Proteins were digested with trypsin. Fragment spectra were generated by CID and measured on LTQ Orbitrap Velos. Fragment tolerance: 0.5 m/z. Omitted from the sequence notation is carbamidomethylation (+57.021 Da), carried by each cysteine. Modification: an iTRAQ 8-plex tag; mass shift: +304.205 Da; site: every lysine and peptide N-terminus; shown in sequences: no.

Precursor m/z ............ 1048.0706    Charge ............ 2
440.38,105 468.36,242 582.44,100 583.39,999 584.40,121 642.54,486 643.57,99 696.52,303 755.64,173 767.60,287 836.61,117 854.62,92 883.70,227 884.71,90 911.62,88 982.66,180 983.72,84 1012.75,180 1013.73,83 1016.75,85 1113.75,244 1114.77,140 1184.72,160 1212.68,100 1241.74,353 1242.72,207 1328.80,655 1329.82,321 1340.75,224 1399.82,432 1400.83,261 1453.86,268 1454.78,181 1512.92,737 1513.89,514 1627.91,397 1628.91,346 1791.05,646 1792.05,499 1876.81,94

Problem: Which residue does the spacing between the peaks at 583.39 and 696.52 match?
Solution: Peak-to-peak difference 113.13; matches leucine or isoleucine (L/I), residue mass 113.08.

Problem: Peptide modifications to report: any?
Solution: No modifications to list.

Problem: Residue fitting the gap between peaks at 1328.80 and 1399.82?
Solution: That is a gap of 71.02, so it matches alanine (A) (residue mass 71.04).

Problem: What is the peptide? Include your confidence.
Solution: YDLASGATEQLPLSGLR
Confidence: 99%
Could also be: none

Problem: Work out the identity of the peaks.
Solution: 440.38: a1, 468.36: b1, 583.39: b2, 584.40: b2 M+1, 642.54: y6, 643.57: y6 M+1, 696.52: b3, 755.64: y7, 767.60: b4, 836.61: b5-18, 854.62: b5, 883.70: y8, 884.71: y8 M+1, 911.62: b6, 982.66: b7, 983.72: b7 M+1, 1012.75: y9, 1013.73: y9 M+1, 1113.75: y10, 1114.77: y10 M+1, 1184.72: y11, 1212.68: b9, 1241.74: y12, 1242.72: y12 M+1, 1328.80: y13, 1329.82: y13 M+1, 1340.75: b10, 1399.82: y14, 1400.83: y14 M+1, 1453.86: b11, 1454.78: b11 M+1, 1512.92: y15, 1513.89: y15 M+1, 1627.91: y16, 1628.91: y16 M+1, 1791.05: b15-17, 1792.05: b15-17 M+1

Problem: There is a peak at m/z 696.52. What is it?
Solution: Assignment for m/z 696.52: b3, i.e. the first 3 residues (YDL), charge 1+.